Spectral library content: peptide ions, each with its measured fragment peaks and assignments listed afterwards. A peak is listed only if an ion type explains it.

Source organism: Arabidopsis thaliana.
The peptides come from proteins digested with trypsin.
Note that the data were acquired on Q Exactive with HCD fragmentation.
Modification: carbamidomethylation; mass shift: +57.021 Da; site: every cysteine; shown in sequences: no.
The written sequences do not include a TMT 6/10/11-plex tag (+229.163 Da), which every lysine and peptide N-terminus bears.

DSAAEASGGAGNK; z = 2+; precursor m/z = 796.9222
230.1722	100	cleaved tag
345.2017	54	b(1)
503.2638	45	b(3)
703.3527	78	b(5)
732.4360	43	y(6)
774.3714	65	b(6)
787.9205	66	parent-H2O^2
819.4601	55	y(7)
890.4883	65	y(8)
1161.6163	38	y(11)
Est. probability: 99%

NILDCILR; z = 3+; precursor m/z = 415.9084
158.0919	4	y(1)-NH3
175.1185	18	y(1)
230.1681	19	cleaved tag
281.1586	4	y(4)^2
316.2179	8	a(1)
344.2112	100	b(1)
429.2998	37	a(2)
440.2588	3	b(2)-NH3
457.2940	54	b(2)
561.3122	26	y(4)
658.3381	5	y(5)-H2O
659.3204	8	y(5)-NH3
676.3386	42	y(5)
Est. probability: 99%

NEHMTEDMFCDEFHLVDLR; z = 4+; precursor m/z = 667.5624
110.0731	100	imm H
120.0827	38	imm F
133.0446	7	imm C(cam)
158.0953	4	y(1)-NH3
175.1217	17	y(1)
203.1062	3	TE-CO internal
223.1598	4	HL-CO internal
230.1737	18	cleaved tag
231.1015	3	TE internal
245.0811	6	ED internal
251.1550	5	HL internal
271.1817	4	y(2)-NH3
276.0703	4	CD internal
285.1382	4	FH internal
288.2076	72	y(2)
305.6659	26	b(3)^2
344.2163	9	b(1)
346.1297	10	TED internal
371.1886	4	b(4)^2
376.7311	3	y(6)^2
403.2351	6	y(3)
405.1141	3	CDE internal
412.7043	7	b(5)-H2O^2
421.7095	5	b(5)^2
445.2679	10	a(2)
465.2539	4	HLVD internal
473.2625	44	b(2)
486.2337	3	b(6)^2
502.3065	6	y(4)
534.7424	5	b(7)-H2O^2
543.7477	28	b(7)^2
609.2789	3	b(8)^2
610.3257	31	b(3)
615.3943	14	y(5)
741.3688	6	b(4)
752.4548	12	y(6)
899.5313	6	y(7)
900.5204	5	y(7) isotope
1028.5734	3	y(8)
1029.5829	4	y(8) isotope
1086.4905	3	b(7)
1303.6383	4	y(10)
1304.6327	4	y(10) isotope
Est. probability: 99%

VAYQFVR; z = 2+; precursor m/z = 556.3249
112.0864	11	imm R-NH3
120.0802	65	imm F
136.0750	25	imm Y
157.1085	3	y(1)-H2O
158.0916	21	y(1)-NH3
175.1180	99	y(1)
207.1118	4	AY-CO internal
219.1480	9	FV-CO internal
230.1689	81	cleaved tag
235.1058	5	AY internal
247.1425	5	FV internal
257.1594	14	y(2)-NH3
274.1859	7	y(2)
276.1326	4	QF internal
292.1278	10	YQ internal
301.2421	26	a(1)
329.2368	28	b(1)
363.1640	13	AYQ internal
372.2788	4	a(2)
400.2738	41	b(2)
404.2278	11	y(3)-NH3
421.2539	7	y(3)
439.1949	4	YQF internal
510.2307	6	AYQF internal
532.2847	5	y(4)-NH3
535.3426	6	a(3)
549.3135	6	y(4)
563.3365	58	b(3)
663.4044	14	a(4)
691.3945	100	b(4)
695.3496	3	y(5)-NH3
712.3736	13	y(5)
783.4110	50	y(6)
810.4672	17	a(5)
821.4368	6	b(5)-NH3
838.4620	44	b(5)
Est. probability: 99%

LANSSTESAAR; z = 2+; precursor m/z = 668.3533
112.0863	13	imm R-NH3
158.0919	22	y(1)-NH3
175.1180	72	y(1)
229.1284	14	y(2)-NH3
230.1691	100	cleaved tag
246.1536	7	y(2)
315.2587	32	a(1)
317.1924	8	y(3)
343.2520	39	b(1)
387.1973	7	y(4)-NH3
404.2252	37	y(4)
414.2904	22	b(2)
528.3315	21	b(3)
615.3646	15	b(4)
659.3505	20	parent-H2O^2
659.8482	21	parent-NH3^2
684.3864	7	b(5)-H2O
702.3987	18	b(5)
721.3516	7	y(7)
785.4378	6	b(6)-H2O
803.4485	15	b(6)
808.3810	12	y(8)
904.4893	7	a(7)
905.3932	7	y(9)-NH3
922.4169	14	y(9)
932.4821	20	b(7)
993.4565	50	y(10)
1019.5126	17	b(8)
1090.5502	12	b(9)
1161.5685	20	b(10)
1162.5570	12	b(10) isotope
1163.5757	11	b(10) 2nd isotope
Est. probability: 99%